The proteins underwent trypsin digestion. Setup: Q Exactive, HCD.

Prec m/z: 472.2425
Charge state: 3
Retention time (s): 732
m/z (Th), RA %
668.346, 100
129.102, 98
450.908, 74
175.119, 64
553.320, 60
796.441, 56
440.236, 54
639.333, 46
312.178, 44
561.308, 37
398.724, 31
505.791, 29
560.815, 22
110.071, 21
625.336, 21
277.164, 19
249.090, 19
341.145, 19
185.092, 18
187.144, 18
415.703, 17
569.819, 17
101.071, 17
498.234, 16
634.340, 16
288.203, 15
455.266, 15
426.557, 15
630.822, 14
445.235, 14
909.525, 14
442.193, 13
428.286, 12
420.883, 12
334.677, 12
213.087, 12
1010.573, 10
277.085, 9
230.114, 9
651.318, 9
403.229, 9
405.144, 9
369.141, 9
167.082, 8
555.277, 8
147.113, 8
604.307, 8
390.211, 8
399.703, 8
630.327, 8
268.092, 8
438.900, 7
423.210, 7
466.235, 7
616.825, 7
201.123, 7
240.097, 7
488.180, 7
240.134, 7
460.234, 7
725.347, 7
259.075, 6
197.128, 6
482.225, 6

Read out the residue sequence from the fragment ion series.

From precursor m/z 472.2425 and charge 3+, the neutral mass comes to 1413.706 Da.

y fragments, read from the C-terminus, starting with one water and one proton (19.018):
y1 175.119: +156.101 = R
y2 312.178: +137.059 = H
y3 440.236: +128.058 = Q
y4 553.320: +113.084 = L/I
y5 668.346: +115.026 = D
y6 796.441: +128.095 = K
y7 909.525: +113.084 = L/I
y8 1010.573: +101.048 = T
From the last y ion up to MH+: 404.14 = residues left unassigned

From the N-terminus, the b series, with one proton (1.007) as its origin:
b2 277.085: +276.078 = a gap (could be E + M(+15.99), in either order)
b3 405.144: +128.059 = Q

Sequence with mass gaps: <276.078>QTLKDLQHR. Any L could be I.

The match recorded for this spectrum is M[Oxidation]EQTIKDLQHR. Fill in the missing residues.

276.078 = M[Oxidation]E (calculated 276.078)
The whole peptide comes to 1413.703 Da, against 1413.706 measured.

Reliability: 99%
What each peak is:
mz,ion
101.071,imm(Q)
110.071,imm(H)
175.119,y1
213.087,b2-CH4SO
230.114,int(QT)
249.090,a2
259.075,b2-H2O
277.085,b2
277.164,y4 2+
312.178,y2
334.677,y5 2+
341.145,b3-CH4SO
390.211,y6-NH3 2+
398.724,y6 2+
405.144,b3
423.210,y3-NH3
440.236,y3
442.193,b4-CH4SO
450.908,parent-CH4SO 3+
455.266,y7 2+
466.235,parent-H2O 3+
488.180,b4-H2O
505.791,y8 2+
553.320,y4
555.277,b5-CH4SO
560.815,y9-H2O 2+
561.308,y9-NH3 2+
569.819,y9 2+
625.336,y10-H2O 2+
634.340,y10 2+
651.318,y5-NH3
668.346,y5
796.441,y6
909.525,y7
1010.573,y8